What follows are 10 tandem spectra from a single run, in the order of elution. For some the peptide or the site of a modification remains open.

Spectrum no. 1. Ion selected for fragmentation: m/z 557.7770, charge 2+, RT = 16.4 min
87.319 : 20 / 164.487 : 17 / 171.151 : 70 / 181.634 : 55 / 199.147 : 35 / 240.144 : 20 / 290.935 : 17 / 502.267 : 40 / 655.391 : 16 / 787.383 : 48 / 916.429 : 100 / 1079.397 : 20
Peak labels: y(4) = 502.267, y(7) +NGN = 787.383, y(8) +E = 916.429, b(2) +VV = 199.147, a(2) = 171.151
Candidate: VVENGNPTER
Certainty: low

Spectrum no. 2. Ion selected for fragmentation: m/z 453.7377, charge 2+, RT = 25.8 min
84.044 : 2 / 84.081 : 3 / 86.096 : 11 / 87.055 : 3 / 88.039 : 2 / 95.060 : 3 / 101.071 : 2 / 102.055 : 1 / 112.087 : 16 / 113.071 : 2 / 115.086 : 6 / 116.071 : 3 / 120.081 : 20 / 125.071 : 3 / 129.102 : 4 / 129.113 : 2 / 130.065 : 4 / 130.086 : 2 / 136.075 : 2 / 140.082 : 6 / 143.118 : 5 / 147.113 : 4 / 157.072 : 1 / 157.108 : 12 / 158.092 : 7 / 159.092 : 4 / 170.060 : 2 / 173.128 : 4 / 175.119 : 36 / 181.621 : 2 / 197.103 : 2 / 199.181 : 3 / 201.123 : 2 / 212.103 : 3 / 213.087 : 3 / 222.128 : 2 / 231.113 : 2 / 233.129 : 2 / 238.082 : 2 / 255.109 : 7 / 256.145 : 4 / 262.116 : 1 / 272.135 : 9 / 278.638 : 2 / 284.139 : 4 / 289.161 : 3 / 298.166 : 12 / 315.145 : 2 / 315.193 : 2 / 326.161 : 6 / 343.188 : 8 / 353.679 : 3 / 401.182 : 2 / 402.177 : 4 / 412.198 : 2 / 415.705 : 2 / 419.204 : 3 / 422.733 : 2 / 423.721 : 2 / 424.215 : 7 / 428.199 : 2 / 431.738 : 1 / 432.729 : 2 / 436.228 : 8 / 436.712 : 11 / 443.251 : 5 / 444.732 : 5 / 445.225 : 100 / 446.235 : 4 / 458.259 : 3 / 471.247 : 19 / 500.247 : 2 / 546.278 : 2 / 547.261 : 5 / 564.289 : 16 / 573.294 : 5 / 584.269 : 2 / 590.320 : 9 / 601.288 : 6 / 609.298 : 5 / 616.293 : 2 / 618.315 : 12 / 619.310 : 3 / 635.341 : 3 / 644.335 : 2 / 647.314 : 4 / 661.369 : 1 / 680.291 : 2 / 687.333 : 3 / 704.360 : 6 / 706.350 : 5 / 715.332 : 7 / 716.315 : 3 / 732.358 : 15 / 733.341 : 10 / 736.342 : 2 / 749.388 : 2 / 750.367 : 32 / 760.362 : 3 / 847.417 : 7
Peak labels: no ion series assigned
Candidate: no peptide assigned

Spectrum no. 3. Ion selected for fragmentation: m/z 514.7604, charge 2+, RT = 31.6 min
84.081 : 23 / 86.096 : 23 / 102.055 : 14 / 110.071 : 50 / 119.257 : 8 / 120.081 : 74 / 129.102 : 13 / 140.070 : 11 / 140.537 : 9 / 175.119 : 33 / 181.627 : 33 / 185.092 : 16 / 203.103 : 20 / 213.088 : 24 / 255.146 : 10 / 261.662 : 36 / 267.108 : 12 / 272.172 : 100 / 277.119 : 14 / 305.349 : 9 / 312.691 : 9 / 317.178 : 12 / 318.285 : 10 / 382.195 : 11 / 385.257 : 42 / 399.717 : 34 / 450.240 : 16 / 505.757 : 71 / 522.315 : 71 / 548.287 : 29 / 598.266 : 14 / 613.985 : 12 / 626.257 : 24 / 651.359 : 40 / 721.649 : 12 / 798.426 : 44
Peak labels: y(1) +R = 175.119, y(2) +P = 272.172, y(3) +I = 385.257, y(4) +H = 522.315, y(4)++ = 261.662, y(5) +E = 651.359, y(6) +F = 798.426, y(6)++ = 399.717, y(7)++ +T = 450.240, y(2)-NH3 = 255.146, y(5)-H2O++ = 317.178, b(2)-H2O = 213.088, b(5)-H2O = 626.257, a(1) = 102.055, a(2) = 203.103, p-H2O++ = 505.757, internal EH = 267.108, internal FE = 277.119, imm L/I = 86.096, imm H = 110.071, imm F = 120.081
Candidate: ETFEHIPR
Certainty: high
Modified residues: none; Monoisotopic mass: 1027.5087 Da; Backbone bonds with an ion: 7 of 7; Stretches of unproven order: none

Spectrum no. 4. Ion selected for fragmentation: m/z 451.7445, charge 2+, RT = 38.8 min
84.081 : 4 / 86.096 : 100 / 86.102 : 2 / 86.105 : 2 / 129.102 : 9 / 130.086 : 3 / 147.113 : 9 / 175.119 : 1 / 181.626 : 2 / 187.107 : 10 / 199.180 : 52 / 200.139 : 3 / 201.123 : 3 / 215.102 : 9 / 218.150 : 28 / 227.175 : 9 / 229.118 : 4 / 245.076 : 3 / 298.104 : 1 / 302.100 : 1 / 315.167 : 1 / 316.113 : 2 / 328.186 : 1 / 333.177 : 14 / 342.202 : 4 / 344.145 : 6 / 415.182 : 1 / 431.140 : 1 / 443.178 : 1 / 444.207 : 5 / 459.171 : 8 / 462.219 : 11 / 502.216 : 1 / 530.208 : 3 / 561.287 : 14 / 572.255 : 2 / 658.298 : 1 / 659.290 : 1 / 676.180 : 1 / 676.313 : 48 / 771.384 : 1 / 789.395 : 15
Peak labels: y(1) +K = 147.113, y(2) +A = 218.150, y(3) +D = 333.177, y(4) +E = 462.219, y(5) +V = 561.287, y(6) +D = 676.313, y(7) +L = 789.395, b(2) +LL = 227.175, b(3) +D = 342.202, y(1)-H2O = 129.102, y(1)-NH3 = 130.086, y(2)-H2O = 200.139, y(2)-NH3 = 201.123, y(3)-H2O = 315.167, y(4)-H2O = 444.207, y(6)-H2O = 658.298, y(6)-NH3 = 659.290, y(7)-H2O = 771.384, a(2) = 199.180, internal DV-CO = 187.107, internal DV = 215.102, internal LD = 229.118, internal ED = 245.076, internal EDA-H2O = 298.104, internal EDA = 316.113, internal LDV = 328.186, internal DVE = 344.145, internal VEDA = 415.182, internal DVED = 459.171, imm K-NH3 = 84.081, imm L/I = 86.096
Candidate: LLDVEDAK
Certainty: high
Modified residues: none; Monoisotopic mass: 901.4757 Da; Backbone bonds with an ion: 7 of 7; Stretches of unproven order: none

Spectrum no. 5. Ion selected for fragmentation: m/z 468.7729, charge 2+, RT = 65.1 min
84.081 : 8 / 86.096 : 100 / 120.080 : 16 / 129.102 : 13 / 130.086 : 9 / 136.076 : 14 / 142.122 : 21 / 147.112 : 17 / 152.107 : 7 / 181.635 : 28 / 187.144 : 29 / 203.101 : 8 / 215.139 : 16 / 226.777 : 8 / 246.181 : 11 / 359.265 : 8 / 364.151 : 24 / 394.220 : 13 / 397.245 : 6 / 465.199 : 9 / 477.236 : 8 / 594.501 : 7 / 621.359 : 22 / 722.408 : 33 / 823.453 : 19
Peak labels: y(1) +K = 147.112, y(2) +V = 246.181, y(3) +I = 359.265, y(5) +FD = 621.359, y(6) +T = 722.408, y(7) +T = 823.453, b(2) +LT = 215.139, y(1)-H2O = 129.102, y(1)-NH3 = 130.086, a(2) = 187.144, internal TT = 203.101, internal TFD = 364.151, internal TTFD = 465.199, internal TFDI = 477.236, imm K-NH3 = 84.081, imm L/I = 86.096, imm F = 120.080
Candidate: LTTFDIVK
Certainty: fairly high
Modified residues: none; Monoisotopic mass: 935.5328 Da; Backbone bonds with an ion: 6 of 7; Stretches of unproven order: F4-D5

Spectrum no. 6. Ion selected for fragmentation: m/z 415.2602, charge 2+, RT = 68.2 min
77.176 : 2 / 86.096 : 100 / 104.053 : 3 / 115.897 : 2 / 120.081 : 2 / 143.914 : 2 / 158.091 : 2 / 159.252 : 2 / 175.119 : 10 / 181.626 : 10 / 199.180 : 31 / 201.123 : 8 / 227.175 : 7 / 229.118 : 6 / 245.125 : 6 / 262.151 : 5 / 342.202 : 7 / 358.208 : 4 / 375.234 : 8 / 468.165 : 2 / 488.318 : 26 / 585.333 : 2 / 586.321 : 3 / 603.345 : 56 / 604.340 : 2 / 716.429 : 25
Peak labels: y(1) +R = 175.119, y(2) +S = 262.151, y(3) +L = 375.234, y(4) +L = 488.318, y(5) +D = 603.345, y(6) +L = 716.429, b(2) +LL = 227.175, b(3) +D = 342.202, y(1)-NH3 = 158.091, y(2)-NH3 = 245.125, y(3)-NH3 = 358.208, y(5)-H2O = 585.333, y(5)-NH3 = 586.321, a(2) = 199.180, internal LS = 201.123, internal LD = 229.118, imm L/I = 86.096
Candidate: LLDLLSR
Certainty: very low
Other possibilities: ILDILSR (very low); IIDLLSR (very low); LIDILSR (very low)
Mass alone cannot separate the I and L versions.

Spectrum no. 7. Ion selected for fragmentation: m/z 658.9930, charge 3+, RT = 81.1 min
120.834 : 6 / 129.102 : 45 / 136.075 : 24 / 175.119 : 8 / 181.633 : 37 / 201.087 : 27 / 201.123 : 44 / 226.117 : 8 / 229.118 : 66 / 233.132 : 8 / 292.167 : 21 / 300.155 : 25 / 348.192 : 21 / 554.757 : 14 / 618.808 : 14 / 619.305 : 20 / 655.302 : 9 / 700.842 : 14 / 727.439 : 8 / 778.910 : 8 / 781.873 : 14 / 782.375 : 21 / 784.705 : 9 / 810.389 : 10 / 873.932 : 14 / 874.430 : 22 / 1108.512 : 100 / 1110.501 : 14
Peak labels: y(1) +R = 175.119, y(9) = 1108.512, y(9)++ = 554.757, y(10)++ +K = 618.808, y(12)++ +YY = 781.873, y(14)++ +AI = 873.932, b(2) +VE = 229.118, b(3) +A = 300.155, a(2) = 201.123, internal EA = 201.087, internal PQ = 226.117, internal YK = 292.167, internal AIY = 348.192, imm Y = 136.075, y(10)++ M+1 = 619.305, y(12)++ M+1 = 782.375, y(14)++ M+1 = 874.430
Candidate: VEAIYYKPQEVYDAMR
Certainty: fairly high
Modified residues: none; Monoisotopic mass: 1973.9557 Da; Backbone bonds with an ion: 6 of 15; Stretches of unproven order: V1-E2, P8-M15

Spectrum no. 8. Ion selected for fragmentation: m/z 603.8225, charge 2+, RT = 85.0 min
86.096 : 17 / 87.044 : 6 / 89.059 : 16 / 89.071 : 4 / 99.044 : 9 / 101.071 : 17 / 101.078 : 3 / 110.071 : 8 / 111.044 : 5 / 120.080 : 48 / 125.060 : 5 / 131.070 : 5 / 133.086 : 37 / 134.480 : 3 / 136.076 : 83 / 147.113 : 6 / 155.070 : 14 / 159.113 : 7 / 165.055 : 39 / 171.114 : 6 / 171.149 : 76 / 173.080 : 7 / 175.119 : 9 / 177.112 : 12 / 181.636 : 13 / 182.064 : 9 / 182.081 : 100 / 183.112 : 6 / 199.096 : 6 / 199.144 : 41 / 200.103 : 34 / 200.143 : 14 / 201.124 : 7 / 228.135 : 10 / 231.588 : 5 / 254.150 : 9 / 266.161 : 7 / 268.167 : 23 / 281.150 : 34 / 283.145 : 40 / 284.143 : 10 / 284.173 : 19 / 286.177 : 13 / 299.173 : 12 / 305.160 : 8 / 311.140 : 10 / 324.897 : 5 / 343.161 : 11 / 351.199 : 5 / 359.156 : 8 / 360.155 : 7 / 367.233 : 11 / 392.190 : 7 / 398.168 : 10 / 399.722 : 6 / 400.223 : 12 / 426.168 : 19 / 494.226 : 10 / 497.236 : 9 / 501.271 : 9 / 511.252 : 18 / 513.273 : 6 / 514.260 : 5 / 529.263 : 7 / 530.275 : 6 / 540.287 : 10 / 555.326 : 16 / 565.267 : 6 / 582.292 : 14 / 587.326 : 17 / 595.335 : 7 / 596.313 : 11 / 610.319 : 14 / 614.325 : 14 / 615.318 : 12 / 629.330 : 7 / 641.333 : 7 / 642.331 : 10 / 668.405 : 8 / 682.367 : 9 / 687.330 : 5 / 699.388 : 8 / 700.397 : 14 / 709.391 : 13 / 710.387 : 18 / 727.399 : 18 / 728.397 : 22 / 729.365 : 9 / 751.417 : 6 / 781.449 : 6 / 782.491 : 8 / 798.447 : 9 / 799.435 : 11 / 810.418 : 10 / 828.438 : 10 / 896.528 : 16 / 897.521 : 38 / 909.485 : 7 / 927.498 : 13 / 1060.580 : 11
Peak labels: no ion series assigned
Candidate: unidentified

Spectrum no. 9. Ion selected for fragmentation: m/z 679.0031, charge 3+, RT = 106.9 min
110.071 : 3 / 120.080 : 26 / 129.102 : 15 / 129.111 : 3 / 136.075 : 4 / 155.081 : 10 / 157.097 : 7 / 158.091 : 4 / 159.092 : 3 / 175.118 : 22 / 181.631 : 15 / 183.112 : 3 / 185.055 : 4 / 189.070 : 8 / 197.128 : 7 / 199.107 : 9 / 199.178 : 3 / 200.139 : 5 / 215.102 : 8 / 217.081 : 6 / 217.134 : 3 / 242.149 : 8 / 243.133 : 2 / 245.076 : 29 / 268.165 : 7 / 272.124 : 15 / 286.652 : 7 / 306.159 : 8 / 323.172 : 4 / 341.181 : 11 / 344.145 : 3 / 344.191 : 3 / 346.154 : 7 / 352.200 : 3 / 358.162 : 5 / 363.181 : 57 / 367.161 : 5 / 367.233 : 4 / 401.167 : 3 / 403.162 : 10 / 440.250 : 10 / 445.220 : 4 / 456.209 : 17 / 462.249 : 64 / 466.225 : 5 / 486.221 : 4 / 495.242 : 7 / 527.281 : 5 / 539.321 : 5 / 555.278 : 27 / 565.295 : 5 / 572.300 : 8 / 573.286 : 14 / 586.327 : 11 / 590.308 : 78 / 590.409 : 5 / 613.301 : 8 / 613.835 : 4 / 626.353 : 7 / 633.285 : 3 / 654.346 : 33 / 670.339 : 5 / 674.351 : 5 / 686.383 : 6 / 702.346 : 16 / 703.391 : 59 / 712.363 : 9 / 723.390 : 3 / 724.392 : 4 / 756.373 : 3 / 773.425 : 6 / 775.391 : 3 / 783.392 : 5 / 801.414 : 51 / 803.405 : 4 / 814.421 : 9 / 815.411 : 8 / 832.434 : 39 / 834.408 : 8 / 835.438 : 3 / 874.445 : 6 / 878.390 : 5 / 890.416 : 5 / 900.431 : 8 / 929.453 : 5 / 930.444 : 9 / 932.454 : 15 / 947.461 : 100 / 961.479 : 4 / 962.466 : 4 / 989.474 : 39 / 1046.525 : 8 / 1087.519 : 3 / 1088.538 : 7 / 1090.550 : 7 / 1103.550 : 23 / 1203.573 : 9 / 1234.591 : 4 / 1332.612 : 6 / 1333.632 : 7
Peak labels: no ion series assigned
Candidate: no peptide assigned

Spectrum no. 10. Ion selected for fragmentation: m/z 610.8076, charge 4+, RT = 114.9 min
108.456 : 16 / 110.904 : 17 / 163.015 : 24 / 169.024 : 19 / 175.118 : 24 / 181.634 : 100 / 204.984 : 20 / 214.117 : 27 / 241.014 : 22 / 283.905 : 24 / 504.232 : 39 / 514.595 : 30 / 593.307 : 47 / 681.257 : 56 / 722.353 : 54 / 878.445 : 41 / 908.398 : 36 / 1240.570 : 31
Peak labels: y(1) +R = 175.118, y(5) = 593.307, y(6) +E = 722.353, y(8) +GV = 878.445, b(7) = 681.257, b(9) +IN = 908.398, b(10)++ +V = 504.232, internal NV = 214.117
Candidate: NHGGEDAINVIIESLGVESSMIR
Certainty: fairly high
Modified residues: none; Monoisotopic mass: 2439.2064 Da; Backbone bonds with an ion: 7 of 22; Stretches of unproven order: N1-A7, I8-N9, I11-L15, G16-V17, S19-I22

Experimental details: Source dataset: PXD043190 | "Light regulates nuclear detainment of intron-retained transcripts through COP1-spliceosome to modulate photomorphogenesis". The material is from Arabidopsis thaliana. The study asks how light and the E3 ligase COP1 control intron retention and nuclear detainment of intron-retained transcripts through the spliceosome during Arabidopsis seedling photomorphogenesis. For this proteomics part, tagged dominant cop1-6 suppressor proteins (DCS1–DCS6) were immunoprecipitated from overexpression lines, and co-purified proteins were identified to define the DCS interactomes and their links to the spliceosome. Experimental condition: genotype: DCS3 overexpression (HA tag); treatment: immunoprecipitation bait DCS3 (HA tag). Peptides were generated by digestion with trypsin. The instrument in this experiment was Orbitrap Fusion; ions were fragmented by HCD.